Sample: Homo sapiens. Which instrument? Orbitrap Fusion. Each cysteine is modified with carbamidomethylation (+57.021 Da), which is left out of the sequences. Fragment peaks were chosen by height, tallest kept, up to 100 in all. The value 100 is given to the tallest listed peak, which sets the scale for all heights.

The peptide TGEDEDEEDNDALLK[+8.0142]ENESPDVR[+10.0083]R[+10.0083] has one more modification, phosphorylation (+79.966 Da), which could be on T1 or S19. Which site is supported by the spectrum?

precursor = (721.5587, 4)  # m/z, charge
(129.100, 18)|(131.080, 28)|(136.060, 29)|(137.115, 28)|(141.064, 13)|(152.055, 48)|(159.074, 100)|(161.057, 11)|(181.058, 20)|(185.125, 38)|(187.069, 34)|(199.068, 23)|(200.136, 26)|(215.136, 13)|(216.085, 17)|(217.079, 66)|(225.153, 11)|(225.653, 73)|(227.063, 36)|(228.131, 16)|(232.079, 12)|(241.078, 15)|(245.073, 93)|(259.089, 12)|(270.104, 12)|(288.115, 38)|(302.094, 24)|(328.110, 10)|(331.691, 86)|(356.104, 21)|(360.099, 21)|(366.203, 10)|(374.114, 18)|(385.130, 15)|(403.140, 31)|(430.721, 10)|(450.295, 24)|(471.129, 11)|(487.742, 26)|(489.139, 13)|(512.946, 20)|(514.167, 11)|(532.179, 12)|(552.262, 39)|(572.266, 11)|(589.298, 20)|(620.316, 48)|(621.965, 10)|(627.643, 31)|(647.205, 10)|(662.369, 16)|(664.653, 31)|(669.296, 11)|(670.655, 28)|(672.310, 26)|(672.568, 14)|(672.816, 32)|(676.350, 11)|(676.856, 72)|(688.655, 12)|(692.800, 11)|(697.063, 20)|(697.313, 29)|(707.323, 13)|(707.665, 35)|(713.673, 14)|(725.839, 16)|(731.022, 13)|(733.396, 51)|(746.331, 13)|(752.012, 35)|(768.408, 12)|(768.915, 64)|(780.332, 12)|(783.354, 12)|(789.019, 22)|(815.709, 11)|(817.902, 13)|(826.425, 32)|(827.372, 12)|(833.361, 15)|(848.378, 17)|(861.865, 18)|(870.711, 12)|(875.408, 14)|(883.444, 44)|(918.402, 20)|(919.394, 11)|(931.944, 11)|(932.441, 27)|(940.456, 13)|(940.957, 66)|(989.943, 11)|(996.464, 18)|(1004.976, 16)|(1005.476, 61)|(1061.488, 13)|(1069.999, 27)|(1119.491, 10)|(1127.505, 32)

Site = S19; peptide = TGEDEDEEDNDALLK[+8.0142]ENES[+79.9663]PDVR[+10.0083]R[+10.0083]. The assignment to S19 agrees with b2 at 159.074, b3 at 288.115 and b4 at 403.140, while the assignment to T1 does not.

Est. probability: 99%
Fragment assignments: 131.080 = a2, 141.064 = b2-H2O, 159.074 = b2, 185.125 = y1, 187.069 = int. GE, 217.079 = int. ED-CO, 225.653 = y3²⁺, 227.063 = int. ED-H2O, 241.078 = int. EE-H2O, 245.073 = int. ED, 259.089 = int. EE, 270.104 = b3-H2O, 288.115 = b3, 302.094 = int. GED, 331.691 = y5²⁺, 356.104 = int. EDE-H2O, 360.099 = int. DED, 366.203 = y6-H3PO4²⁺, 374.114 = int. EDE, 385.130 = b4-H2O, 403.140 = b4, 430.721 = y7-H3PO4²⁺, 450.295 = y3, 487.742 = y8-H3PO4²⁺, 489.139 = int. EDED, 514.167 = b5-H2O, 532.179 = b5, 552.262 = y9-H3PO4²⁺, 620.316 = y10-H3PO4²⁺, 621.965 = y15³⁺, 647.205 = b6, 662.369 = y5, 669.296 = y10²⁺, 676.856 = y11-H3PO4²⁺, 697.063 = p-H3PO4⁴⁺, 697.313 = p-H3PO4⁴⁺ iso1, 725.839 = y11²⁺, 733.396 = y12-H3PO4²⁺, 746.331 = y18³⁺, 768.915 = y13-H3PO4²⁺, 817.902 = y13²⁺, 826.425 = y14-H3PO4²⁺, 875.408 = y14²⁺, 883.444 = y15-H3PO4²⁺, 932.441 = y15²⁺, 940.957 = y16-H3PO4²⁺, 989.943 = y16²⁺, 1005.476 = y17-H3PO4²⁺, 1069.999 = y18-H3PO4²⁺, 1127.505 = y19-H3PO4²⁺